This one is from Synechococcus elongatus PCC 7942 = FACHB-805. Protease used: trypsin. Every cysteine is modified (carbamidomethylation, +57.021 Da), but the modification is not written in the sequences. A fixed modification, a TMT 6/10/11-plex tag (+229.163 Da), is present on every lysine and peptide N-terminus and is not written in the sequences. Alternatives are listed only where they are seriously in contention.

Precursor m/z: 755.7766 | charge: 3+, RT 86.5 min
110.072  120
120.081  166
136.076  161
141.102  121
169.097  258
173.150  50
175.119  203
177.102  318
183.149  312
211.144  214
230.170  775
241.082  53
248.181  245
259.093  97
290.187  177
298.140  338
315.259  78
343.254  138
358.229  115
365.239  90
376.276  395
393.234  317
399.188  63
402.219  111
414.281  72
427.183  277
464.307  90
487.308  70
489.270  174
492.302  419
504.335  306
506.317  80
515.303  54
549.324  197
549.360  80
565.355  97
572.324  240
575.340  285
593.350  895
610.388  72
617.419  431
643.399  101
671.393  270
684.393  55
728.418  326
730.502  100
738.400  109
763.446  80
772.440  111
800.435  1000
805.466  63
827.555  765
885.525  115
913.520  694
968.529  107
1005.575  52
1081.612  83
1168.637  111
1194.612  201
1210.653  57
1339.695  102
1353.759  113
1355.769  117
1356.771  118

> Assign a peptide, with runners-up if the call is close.
GDLGVELPAEEVPILQK (0.99)

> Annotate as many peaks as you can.
y1+ +K (376.276) | y2+ +Q (504.335) | y3+ +L (617.419) | y4+ +I (730.502) | y5+ +P (827.555) | y5++ (414.281) | b2+ +GD (402.219) | b3+ +L (515.303) | b4+ +G (572.324) | b5+ +V (671.393) | b6+ +E (800.435) | b7+ +L (913.520) | b9+ +PA (1081.612) | b10+ +E (1210.653) | b11+ +E (1339.695) | a3+ (487.308) | a5+ (643.399) | a6+ (772.440) | a7+ (885.525) | internal-PAE (298.140) | internal-PAEE (427.183) | cleaved tag (230.170)

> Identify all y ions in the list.
y1, y2, y3, y4 and y5.

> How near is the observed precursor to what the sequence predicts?
The m/z calculates to 755.7751, so the error is +2.0 ppm.

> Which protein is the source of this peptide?
Pyruvate kinase (Synpcc7942_0098, Q31S39), residues 250 to 266.